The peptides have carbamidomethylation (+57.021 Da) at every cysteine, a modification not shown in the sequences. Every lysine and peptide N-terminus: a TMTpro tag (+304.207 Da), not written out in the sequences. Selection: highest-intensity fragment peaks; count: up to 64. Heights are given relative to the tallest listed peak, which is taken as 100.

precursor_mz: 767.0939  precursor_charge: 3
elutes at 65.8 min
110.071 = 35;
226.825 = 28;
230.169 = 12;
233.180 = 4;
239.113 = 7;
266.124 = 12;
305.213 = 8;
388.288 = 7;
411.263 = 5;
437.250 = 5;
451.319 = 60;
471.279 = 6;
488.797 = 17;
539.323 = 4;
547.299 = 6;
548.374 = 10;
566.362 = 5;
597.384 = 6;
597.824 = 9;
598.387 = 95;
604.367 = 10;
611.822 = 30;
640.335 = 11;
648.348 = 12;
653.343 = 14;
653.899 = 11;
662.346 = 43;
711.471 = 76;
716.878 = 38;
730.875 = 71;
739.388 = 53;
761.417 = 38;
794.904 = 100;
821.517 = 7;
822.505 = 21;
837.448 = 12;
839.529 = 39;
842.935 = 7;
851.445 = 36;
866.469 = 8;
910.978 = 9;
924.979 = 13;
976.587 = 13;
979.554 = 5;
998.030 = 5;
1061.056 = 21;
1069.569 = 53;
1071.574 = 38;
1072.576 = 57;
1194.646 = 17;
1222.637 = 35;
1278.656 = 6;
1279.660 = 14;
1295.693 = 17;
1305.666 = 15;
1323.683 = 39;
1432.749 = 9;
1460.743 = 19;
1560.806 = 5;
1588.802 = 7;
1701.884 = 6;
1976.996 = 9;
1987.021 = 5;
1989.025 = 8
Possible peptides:
  FREELNETHQLFK, 99%
Chemical formula: C92[13C]14H165N23[15N]4O29 | Precursor mass error: -0.8 ppm | Cleavages seen: 9 of 12 | Measured neutral mass: 2298.260 Da | Stretches of unproven order: F1-E4
What each peak is:
- y1, 451.319
- y2, 598.387
- y3, 711.471
- y4, 839.529
- y5, 976.587
- y5^2, 488.797
- y6^2, 539.323
- b4, 866.469
- b5, 979.554
- b6^2, 547.299
- b7, 1222.637
- b7^2, 611.822
- b8, 1323.683
- b8^2, 662.346
- b9, 1460.743
- b9^2, 730.875
- b10, 1588.802
- b10^2, 794.904
- b11, 1701.884
- b11^2, 851.445
- b12^2, 924.979
- y4-H2O, 821.517
- y4-NH3, 822.505
- y11-H2O^2, 837.448
- b8-H2O, 1305.666
- b8-H2O^2, 653.343
- b11-NH3^2, 842.935
- a7, 1194.646
- a8, 1295.693
- a9, 1432.749
- a10, 1560.806
- p-NH3^3, 761.417
- int(TH), 239.113
- int(HQ), 266.124
- Imm-H, 110.071
- cleaved tag, 305.213

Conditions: For digestion, trypsin was used. MS used: Orbitrap Fusion Lumos.